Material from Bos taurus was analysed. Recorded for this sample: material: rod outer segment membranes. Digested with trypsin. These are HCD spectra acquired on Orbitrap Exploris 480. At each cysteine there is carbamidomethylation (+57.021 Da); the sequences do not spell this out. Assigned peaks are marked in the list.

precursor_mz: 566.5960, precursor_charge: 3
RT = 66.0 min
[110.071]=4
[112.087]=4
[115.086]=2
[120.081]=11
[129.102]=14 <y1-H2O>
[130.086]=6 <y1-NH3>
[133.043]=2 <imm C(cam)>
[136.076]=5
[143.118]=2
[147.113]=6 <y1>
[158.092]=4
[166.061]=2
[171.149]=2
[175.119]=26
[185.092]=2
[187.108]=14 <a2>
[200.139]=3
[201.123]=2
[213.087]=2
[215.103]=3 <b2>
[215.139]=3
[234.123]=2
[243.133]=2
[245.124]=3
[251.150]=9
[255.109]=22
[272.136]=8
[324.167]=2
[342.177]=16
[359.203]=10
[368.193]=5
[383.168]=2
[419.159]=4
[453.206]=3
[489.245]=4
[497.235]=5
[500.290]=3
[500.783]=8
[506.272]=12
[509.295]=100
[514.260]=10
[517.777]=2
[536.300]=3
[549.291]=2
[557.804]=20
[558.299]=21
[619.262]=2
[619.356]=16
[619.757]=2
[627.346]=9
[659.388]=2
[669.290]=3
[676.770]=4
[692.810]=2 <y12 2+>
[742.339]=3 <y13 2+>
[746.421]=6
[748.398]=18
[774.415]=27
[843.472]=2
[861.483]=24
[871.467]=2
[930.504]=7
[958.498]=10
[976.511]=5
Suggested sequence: DVVICPDASLEDAKK, carrying a calcium ion in place of two protons (+37.947 Da) at an undetermined site
Confidence: 40%
Next best: none
Observed mass: 1696.766 Da